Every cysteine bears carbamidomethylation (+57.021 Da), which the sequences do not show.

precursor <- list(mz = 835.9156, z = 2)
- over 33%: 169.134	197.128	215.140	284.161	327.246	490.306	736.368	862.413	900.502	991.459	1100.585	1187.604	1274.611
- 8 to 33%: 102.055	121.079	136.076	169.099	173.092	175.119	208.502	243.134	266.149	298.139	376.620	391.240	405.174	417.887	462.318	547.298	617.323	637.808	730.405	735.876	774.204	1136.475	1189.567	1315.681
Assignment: AEPVSPVEWESWVR
Posterior probability: 99%
PTMs: none
Molecular formula: C77H111N19O23
Precursor mass error: +4.0 ppm
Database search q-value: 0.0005
Measured neutral mass: 1669.817 Da
Order not shown by the fragments: A1-E2, S5-V7, W9-E10, S11-V13
Interpreted peaks: y10 at 1274.611, PVS internal at 284.161, y7 at 991.459, y6 at 862.413, y12++ at 735.876, b3 at 298.139, y10++ at 637.808, y1 at 175.119, y4 at 547.298, E immonium at 102.055, a2 at 173.092, PVS-H2O internal at 266.149
Likely co-fragmented peptide: EILSQAEGLIVIDDR, charge 2, m/z 835.95; its peaks: b2 at 243.134, y3 at 405.174, y5 at 617.323, y6 at 730.405, y10 at 1100.585, y12 at 1315.681

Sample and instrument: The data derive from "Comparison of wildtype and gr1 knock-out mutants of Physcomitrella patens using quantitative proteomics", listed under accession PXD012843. The sample was prepared from Physcomitrium patens. The study asks how loss of the plastid/mitochondrial glutathione reductase GR1 affects the moss proteome and redox balance. Wild-type background (redox sensor line) and gr1 knockout protonema were metabolically labelled with 15N and mixed, under low light or after 1 h of high light, with one label swap per light condition. The sample: material: protonema; treatment: high light; time: 1 h; mixed genotypes: wild type background (plastid roGFP2 sensor line) and gr1 knockout. Digestion of the proteins employed trypsin. Acquisition: HCD on Q Exactive.